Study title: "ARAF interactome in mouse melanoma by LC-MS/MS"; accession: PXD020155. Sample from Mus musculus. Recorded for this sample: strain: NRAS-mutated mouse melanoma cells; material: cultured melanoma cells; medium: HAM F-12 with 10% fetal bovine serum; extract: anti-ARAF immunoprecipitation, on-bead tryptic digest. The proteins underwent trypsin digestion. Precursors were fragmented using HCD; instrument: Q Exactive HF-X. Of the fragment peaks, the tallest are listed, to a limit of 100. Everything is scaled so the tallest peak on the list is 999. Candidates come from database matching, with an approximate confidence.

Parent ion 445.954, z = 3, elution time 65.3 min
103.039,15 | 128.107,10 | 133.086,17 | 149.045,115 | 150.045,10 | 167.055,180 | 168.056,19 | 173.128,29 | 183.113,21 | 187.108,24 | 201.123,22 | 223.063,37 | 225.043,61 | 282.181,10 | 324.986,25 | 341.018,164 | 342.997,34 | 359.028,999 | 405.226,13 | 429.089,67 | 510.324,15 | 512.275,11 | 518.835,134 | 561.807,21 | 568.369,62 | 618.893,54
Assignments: 173.128 = a2+ | 183.113 = b2-H2O+ | 201.123 = b2+ | 282.181 = b3-H2O+ | 510.324 = y9-NH3++ | 518.835 = y9++ | 568.369 = y10++ | 618.893 = y11++
Peptide: VTVPALLRLTPR
Confidence: 90%
Mods: none
Calculated mass: 1334.8398 Da
Bond coverage: 3 of 11
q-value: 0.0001
Measured neutral mass: 1334.840 Da
Residues whose order the peaks leave open: P4-R12